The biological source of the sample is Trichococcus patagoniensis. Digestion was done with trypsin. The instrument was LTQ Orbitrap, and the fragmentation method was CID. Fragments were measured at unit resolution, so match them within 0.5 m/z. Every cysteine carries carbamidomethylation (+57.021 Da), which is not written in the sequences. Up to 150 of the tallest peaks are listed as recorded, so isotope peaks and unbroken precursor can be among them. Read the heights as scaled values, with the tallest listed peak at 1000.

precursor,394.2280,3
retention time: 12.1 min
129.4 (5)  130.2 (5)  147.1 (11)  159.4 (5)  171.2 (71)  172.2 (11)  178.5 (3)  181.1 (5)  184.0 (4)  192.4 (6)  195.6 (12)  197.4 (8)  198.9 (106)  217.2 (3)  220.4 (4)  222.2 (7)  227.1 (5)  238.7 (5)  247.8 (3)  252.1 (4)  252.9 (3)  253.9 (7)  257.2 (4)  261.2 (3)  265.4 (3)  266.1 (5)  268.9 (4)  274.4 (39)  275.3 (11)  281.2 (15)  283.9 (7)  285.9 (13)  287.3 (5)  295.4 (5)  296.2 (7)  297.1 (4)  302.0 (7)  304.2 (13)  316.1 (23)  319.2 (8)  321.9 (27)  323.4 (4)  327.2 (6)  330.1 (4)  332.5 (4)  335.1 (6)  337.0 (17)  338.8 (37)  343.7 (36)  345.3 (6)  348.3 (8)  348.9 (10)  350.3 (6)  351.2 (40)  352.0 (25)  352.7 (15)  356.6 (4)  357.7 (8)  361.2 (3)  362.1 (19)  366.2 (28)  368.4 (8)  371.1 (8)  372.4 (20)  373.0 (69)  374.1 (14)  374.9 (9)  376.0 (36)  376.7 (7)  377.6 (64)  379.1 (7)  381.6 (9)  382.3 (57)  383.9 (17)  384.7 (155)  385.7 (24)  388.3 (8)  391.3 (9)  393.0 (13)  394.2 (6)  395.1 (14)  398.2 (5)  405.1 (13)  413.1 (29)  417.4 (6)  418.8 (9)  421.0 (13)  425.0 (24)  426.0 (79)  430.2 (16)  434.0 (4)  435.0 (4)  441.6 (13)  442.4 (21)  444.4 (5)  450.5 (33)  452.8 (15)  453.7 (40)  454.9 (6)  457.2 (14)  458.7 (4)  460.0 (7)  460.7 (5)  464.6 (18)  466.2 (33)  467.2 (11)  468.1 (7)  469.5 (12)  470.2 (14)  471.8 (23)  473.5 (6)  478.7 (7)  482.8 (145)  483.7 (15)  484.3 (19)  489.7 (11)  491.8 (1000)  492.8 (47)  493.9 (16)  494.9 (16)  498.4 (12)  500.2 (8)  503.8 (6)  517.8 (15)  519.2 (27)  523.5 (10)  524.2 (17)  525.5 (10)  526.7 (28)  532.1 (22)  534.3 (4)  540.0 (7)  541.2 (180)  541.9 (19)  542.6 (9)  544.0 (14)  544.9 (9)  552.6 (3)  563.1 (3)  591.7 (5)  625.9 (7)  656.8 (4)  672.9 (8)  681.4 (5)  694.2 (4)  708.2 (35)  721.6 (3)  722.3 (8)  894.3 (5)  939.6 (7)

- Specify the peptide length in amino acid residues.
  Residue count: 10.

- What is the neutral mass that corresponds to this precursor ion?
  Mass (neutral) 1179.662 Da, computed as (m/z − 1.00728) × 3.

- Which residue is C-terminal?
  Lysine (K).

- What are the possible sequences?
  VVVNIHEDKK (high)

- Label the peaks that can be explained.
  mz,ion
519.2,y4
384.7,y6(2+)
442.4,y7(2+)
491.8,y8(2+)
541.2,y9(2+)
198.9,b2
453.7,b8(2+)
482.8,y8-18(2+)
171.2,a2

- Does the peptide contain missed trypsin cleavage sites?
  Missed cleavage count: 1; located after K9.

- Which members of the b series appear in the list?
  b2 and b8.

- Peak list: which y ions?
  y4, y6, y7, y8 and y9.

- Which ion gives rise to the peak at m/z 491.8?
  At m/z 491.8: y8(2+), corresponding to the last 8 residues (VNIHEDKK), charge 2+.